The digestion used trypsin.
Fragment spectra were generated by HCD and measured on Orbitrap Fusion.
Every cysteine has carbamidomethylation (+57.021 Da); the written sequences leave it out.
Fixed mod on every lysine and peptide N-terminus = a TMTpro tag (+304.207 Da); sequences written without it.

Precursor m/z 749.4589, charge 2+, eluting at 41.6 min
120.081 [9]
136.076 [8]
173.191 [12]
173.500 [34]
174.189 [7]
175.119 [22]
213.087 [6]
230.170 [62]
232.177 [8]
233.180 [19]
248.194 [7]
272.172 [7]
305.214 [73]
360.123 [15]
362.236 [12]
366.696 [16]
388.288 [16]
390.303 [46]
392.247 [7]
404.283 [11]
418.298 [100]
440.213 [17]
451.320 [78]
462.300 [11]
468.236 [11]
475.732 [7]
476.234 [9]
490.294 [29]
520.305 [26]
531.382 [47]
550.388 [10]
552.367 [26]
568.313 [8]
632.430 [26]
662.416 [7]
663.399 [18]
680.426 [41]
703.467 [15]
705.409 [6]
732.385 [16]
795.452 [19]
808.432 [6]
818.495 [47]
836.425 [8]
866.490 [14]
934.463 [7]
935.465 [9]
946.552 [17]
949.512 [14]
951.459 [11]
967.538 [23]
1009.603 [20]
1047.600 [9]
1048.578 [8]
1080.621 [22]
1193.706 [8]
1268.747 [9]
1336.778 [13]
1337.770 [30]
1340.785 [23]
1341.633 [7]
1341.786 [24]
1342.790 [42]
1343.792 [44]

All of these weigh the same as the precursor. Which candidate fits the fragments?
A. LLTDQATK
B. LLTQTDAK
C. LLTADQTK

The peptide is LLTADQTK (C).

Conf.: 99%
Fragment assignments:
y1 +K 451.320
y2 +T 552.367
y3 +Q 680.426
y4 +D 795.452
y5 +A 866.490
y6 +T 967.538
y7 +L 1080.621
b1 +L 418.298
b2 +L 531.382
b3 +T 632.430
b4 +A 703.467
b5 +D 818.495
b6 +Q 946.552
b7 +T 1047.600
y3-H2O 662.416
y3-NH3 663.399
a1 390.303
intact tag 305.214